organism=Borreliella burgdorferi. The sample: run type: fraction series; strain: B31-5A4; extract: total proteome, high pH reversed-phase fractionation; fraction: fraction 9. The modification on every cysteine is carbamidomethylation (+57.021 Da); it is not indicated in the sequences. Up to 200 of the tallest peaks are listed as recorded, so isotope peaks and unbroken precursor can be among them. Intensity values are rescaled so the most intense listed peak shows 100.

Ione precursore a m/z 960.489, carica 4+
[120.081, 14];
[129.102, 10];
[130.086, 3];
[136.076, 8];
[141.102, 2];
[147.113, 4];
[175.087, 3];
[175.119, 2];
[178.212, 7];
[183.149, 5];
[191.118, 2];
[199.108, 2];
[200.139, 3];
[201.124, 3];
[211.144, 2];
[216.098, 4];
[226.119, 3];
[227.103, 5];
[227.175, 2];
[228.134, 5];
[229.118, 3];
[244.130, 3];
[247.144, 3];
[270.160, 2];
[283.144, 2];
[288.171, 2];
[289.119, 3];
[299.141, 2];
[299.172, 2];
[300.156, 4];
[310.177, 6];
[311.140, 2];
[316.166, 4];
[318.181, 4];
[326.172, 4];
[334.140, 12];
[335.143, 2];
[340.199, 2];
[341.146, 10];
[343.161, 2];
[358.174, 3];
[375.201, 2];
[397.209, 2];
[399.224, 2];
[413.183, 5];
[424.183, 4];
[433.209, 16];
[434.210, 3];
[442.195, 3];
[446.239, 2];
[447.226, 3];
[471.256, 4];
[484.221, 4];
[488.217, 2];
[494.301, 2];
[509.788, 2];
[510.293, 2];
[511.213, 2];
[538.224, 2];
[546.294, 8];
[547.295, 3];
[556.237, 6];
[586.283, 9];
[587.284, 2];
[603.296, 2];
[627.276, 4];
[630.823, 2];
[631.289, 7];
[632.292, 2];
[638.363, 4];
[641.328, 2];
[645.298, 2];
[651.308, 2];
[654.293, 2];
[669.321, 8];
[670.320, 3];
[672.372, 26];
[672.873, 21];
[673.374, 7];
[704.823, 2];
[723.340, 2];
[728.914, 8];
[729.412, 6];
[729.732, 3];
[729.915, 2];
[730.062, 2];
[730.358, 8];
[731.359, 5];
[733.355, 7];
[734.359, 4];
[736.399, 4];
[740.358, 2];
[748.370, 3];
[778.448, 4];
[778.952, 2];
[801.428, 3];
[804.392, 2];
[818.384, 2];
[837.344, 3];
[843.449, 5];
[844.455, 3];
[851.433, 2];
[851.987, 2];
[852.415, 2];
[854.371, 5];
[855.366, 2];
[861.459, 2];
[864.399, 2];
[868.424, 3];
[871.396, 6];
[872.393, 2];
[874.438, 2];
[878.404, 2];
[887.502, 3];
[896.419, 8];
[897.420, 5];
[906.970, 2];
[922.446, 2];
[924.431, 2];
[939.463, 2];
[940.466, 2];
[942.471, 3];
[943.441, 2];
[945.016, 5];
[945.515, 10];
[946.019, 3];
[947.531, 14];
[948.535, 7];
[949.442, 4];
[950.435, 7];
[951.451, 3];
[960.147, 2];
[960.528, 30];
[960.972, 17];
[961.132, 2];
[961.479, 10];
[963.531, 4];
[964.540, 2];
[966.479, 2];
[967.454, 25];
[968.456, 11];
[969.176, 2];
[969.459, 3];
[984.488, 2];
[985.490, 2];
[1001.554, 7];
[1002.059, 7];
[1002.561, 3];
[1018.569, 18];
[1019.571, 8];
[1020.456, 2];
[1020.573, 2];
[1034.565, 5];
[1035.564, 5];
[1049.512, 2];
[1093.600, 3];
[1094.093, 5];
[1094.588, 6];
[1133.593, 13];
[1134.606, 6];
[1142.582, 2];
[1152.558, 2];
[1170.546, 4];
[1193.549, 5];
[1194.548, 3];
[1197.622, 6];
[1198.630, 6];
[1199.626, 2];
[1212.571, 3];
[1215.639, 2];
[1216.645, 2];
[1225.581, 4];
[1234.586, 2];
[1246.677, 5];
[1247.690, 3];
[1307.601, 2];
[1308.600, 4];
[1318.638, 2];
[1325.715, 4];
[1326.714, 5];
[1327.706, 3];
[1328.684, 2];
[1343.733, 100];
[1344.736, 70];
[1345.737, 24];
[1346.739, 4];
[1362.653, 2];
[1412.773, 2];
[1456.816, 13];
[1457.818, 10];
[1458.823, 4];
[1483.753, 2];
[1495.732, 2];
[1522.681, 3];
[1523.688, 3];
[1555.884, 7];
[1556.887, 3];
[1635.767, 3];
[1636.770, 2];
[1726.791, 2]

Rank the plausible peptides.
DKNLDFYAPENTNLW[+15.9949]IDAFVIPIDAPNKNLAYK, confident, 99%

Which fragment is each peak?
147.113 -> y1+, 310.177 -> y2+, 494.301 -> y4+, 947.531 -> y8+, 1018.569 -> y9+, 509.788 -> y9++, 340.199 -> y9+++, 1133.593 -> y10+, 1246.677 -> y11+, 1343.733 -> y12+, 672.372 -> y12++, 1456.816 -> y13+, 728.914 -> y13++, 1555.884 -> y14+, 778.448 -> y14++, 851.987 -> y15++, 887.502 -> y16++, 945.016 -> y17++, 1001.554 -> y18++, 244.130 -> b2+, 358.174 -> b3+, 471.256 -> b4+, 586.283 -> b5+, 733.355 -> b6+, 896.419 -> b7+, 967.454 -> b8+, 1193.549 -> b10+, 1307.601 -> b11+, 654.293 -> b11++, 704.823 -> b12++, 1522.681 -> b13+, 1635.767 -> b14+, 818.384 -> b14++, 129.102 -> y1-H2O+, 130.086 -> y1-NH3+, 1325.715 -> y12-H2O+, 1326.714 -> y12-NH3+, 1093.600 -> y19-H2O++, 226.119 -> b2-H2O+, 227.103 -> b2-NH3+, 341.146 -> b3-NH3+, 878.404 -> b7-H2O+, 949.442 -> b8-H2O+, 950.435 -> b8-NH3+, 645.298 -> b11-H2O++, 868.424 -> a7+, 939.463 -> a8+, 183.149 -> int(IP-CO), 200.139 -> int(NL-CO), 201.124 -> int(LD-CO), 211.144 -> int(IP), 216.098 -> int(NT), 228.134 -> int(NL), 229.118 -> int(LD), 247.144 -> int(FV), 283.144 -> int(APN), 288.171 -> int(LW[+15.9949]-CO), 299.172 -> int(NLA), 300.156 -> int(IDA), 311.140 -> int(FY), 316.166 -> int(LW[+15.9949]), 318.181 -> int(AFV), 326.172 -> int(PID), 334.140 -> int(DAF), 343.161 -> int(NLD), 397.209 -> int(PIDA), 433.209 -> int(DAFV), 442.195 -> int(PENT), 447.226 -> int(IDAF), 556.237 -> int(PENTN), 638.363 -> int(PNKNLA), 669.321 -> int(PENTNL), 120.081 -> imm(F), 136.076 -> imm(Y), 335.143 -> int(DAF) iso1, 434.210 -> int(DAFV) iso1, 510.293 -> y9++ iso1, 587.284 -> b5+ iso1, 670.320 -> int(PENTNL) iso1, 672.873 -> y12++ iso1, 673.374 -> y12++ iso2, 729.412 -> y13++ iso1, 729.915 -> y13++ iso2, 734.359 -> b6+ iso1, 778.952 -> y14++ iso1, 897.420 -> b7+ iso1, 940.466 -> a8+ iso1, 945.515 -> y17++ iso1, 946.019 -> y17++ iso2, 948.535 -> y8+ iso1, 951.451 -> b8-NH3+ iso1, 968.456 -> b8+ iso1, 969.459 -> b8+ iso2, 1002.059 -> y18++ iso1, 1002.561 -> y18++ iso2, 1019.571 -> y9+ iso1, 1020.573 -> y9+ iso2, 1094.093 -> y19-H2O++ iso1, 1094.588 -> y19-H2O++ iso2, 1134.606 -> y10+ iso1, 1194.548 -> b10+ iso1, 1247.690 -> y11+ iso1, 1327.706 -> y12-NH3+ iso1, 1344.736 -> y12+ iso1, 1345.737 -> y12+ iso2, 1346.739 -> y12+ iso3, 1457.818 -> y13+ iso1, 1458.823 -> y13+ iso2, 1523.688 -> b13+ iso1, 1556.887 -> y14+ iso1, 1636.770 -> b14+ iso1

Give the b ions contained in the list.
b2, b3, b4, b5, b6, b7, b8, b10, b11, b12, b13 and b14.

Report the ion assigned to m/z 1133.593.
What appears at m/z 1133.593 is y10+, namely the last 10 residues (DAPNKNLAYK), charge 1+.

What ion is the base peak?
It is y12+ at m/z 1343.733: the last 12 residues (PIDAPNKNLAYK), charge 1+.

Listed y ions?
y1, y2, y4, y8, y9, y10, y11, y12, y13, y14, y15, y16, y17 and y18.